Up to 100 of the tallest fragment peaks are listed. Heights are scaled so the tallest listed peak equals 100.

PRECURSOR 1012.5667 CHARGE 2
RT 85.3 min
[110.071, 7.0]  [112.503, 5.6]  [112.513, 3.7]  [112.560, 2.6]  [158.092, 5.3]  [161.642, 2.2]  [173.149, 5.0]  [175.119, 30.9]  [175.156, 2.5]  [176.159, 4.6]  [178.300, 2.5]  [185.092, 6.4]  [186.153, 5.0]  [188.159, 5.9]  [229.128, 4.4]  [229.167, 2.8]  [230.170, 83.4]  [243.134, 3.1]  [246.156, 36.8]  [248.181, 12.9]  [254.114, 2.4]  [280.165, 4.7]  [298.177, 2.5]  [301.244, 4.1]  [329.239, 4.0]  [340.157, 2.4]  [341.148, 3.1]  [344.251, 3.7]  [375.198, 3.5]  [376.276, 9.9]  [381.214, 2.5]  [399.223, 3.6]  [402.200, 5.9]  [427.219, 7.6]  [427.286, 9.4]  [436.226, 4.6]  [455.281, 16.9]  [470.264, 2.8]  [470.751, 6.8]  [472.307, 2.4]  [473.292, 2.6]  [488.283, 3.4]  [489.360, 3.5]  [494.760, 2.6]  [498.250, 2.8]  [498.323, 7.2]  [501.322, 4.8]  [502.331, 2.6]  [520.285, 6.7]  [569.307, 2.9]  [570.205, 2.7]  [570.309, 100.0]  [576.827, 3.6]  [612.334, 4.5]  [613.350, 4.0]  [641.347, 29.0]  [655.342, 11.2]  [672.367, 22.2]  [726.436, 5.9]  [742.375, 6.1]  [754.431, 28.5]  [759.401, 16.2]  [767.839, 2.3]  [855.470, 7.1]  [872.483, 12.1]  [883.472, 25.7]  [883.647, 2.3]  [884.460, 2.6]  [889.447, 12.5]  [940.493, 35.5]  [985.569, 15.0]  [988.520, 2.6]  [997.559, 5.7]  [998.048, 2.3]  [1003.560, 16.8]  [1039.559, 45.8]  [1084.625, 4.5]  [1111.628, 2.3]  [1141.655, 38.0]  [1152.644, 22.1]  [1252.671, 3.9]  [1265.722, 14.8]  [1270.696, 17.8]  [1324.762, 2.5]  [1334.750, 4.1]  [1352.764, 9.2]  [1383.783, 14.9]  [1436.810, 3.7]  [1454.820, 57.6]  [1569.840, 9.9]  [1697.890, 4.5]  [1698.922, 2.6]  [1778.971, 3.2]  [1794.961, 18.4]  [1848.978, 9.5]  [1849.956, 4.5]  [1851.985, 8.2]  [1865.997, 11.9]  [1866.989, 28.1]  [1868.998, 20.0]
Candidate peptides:
1) (tmt)-PQDALEGVILSPSLEAR (0.99)
Mods: a TMT 6/10/11-plex tag on the N-terminus | Matched intensity: 72% | Cleavages seen: 15 of 16 | Protein match: ATPase family AAA domain-containing protein 3A (Atad3a, Q925I1) | Protein positions: 310-326 | Precursor neutral mass: 2023.119 Da | Residues the ladder does not order: P12-S13
Fragment annotation: 158.092 [y1-17], 175.119 [y1], 185.092 [internal-SP], 229.128 [y2-17], 230.170 [cleaved tag], 243.134 [internal-LE], 246.156 [y2], 280.165 [internal-LSP-18], 298.177 [internal-LSP], 375.198 [y3], 399.223 [internal-LEGV], 427.219 [internal-PSLE], 427.286 [a2], 455.281 [b2], 488.283 [y4], 570.309 [b3], 613.350 [a4], 641.347 [b4], 655.342 [y6-17], 672.367 [y6], 726.436 [a5], 742.375 [y7-17], 754.431 [b5], 759.401 [y7], 872.483 [y8], 883.472 [b6], 940.493 [b7], 985.569 [y9], 1003.560 [precursor-18^2], 1039.559 [b8], 1084.625 [y10], 1141.655 [y11], 1152.644 [b9], 1265.722 [b10], 1270.696 [y12], 1324.762 [a11], 1334.750 [b11-18], 1352.764 [b11], 1383.783 [y13], 1436.810 [y14-18], 1454.820 [y14], 1569.840 [y15], 1697.890 [y16], 1778.971 [b15]

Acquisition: The study covers Homo sapiens and Mus musculus. The sample: method: TMT isobaric labelling, high pH reversed-phase fractionation, nanoLC-MS/MS DDA; fraction: fraction 11. Protease used: trypsin. Peptide fragmentation: HCD.